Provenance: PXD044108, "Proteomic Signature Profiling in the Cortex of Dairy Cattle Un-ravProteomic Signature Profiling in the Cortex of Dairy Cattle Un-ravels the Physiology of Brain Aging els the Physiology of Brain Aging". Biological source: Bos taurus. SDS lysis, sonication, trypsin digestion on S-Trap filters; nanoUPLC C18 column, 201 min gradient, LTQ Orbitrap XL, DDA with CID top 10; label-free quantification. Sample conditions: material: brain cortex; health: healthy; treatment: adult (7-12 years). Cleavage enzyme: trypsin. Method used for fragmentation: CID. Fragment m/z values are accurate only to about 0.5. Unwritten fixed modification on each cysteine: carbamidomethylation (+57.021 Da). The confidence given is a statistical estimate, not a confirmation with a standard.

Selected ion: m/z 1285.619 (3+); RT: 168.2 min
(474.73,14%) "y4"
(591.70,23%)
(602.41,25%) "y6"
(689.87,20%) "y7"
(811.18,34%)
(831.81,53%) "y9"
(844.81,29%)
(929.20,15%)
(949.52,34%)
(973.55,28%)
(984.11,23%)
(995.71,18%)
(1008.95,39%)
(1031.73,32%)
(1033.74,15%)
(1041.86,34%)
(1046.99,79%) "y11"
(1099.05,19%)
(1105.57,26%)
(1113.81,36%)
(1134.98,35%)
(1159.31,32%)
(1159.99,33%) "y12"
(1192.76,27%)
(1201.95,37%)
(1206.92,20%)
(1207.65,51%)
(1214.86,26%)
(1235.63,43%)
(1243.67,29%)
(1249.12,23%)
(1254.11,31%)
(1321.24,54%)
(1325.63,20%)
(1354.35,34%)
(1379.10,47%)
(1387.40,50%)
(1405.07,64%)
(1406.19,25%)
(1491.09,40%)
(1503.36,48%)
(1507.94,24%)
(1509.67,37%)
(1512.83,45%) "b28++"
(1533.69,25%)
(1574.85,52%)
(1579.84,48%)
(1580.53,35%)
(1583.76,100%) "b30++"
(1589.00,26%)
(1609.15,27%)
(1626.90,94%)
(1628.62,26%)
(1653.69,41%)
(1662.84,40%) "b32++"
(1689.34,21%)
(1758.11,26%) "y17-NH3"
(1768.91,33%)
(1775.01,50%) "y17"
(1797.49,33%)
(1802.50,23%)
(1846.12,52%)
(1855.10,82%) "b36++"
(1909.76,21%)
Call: GVHQPFDVSAFN[Deamidated]ASYSDSGLFGFYTISQAASAGDVIK
Confidence in the match: 45%
Other possibilities: GVHQ[Deamidated]PFDVSAFNASYSDSGLFGFYTISQAASAGDVIK [15%]; GVHQPFDVSAFNASYSDSGLFGFYTISQAASAGDVIK via the M+1 peak [10%]
Precursor neutral mass: 3853.835 Da